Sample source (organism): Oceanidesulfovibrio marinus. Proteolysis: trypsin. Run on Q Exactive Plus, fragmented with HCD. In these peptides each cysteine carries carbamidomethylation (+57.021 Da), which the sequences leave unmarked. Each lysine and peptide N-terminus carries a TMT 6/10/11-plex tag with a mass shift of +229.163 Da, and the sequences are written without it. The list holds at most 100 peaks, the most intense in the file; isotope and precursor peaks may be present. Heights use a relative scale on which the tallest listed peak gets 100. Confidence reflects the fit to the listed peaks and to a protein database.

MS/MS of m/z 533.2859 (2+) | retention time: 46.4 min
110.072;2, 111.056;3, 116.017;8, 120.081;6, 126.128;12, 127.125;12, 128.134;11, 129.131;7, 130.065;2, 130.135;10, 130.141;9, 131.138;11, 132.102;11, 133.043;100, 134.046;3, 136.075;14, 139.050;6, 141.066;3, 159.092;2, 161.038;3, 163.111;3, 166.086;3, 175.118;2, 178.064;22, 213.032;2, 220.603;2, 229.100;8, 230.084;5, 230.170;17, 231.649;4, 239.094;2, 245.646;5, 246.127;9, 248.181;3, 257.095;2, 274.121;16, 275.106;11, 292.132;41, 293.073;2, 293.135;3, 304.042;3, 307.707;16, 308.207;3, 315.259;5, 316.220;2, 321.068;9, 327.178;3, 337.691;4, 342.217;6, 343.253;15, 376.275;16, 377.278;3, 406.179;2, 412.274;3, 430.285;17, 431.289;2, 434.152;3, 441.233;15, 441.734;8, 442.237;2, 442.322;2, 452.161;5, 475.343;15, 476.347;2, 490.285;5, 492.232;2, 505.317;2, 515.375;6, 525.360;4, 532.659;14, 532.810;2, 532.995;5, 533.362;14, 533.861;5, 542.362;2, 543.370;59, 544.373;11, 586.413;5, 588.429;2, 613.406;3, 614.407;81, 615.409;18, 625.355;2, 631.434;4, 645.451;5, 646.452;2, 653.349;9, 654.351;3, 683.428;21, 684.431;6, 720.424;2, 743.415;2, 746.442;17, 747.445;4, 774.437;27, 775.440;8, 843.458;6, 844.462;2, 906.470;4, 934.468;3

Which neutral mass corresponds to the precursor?
The neutral mass is 1064.557 Da, from (m/z − 1.00728) × 2.

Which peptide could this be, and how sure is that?
ISLACCL - 0.99

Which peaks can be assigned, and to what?
y1 = 132.102; y2 = 292.132; y3 = 452.161; b1 = 343.253; b2 = 430.285; b3 = 543.370; b4 = 614.407; b5 = 774.437; b6 = 934.468; y2-H2O = 274.121; y3-H2O = 434.152; b2-H2O = 412.274; b3-H2O = 525.360; a1 = 315.259; a3 = 515.375; a4 = 586.413; a5 = 746.442; a6 = 906.470; imm. C(cam) = 133.043; tag ion = 230.170; tag reporter = 126.128; tag reporter = 127.125; tag reporter = 128.134; tag reporter = 129.131; tag reporter = 130.135; tag reporter = 130.141; tag reporter = 131.138; imm. C(cam) isotope = 134.046; y2 isotope = 293.135; b2 isotope = 431.289; b3 isotope = 544.373; b4 isotope = 615.409; a5 isotope = 747.445; b5 isotope = 775.440

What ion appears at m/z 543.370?
m/z 543.370 corresponds to b3, i.e. the first 3 residues (ISL), charge 1+.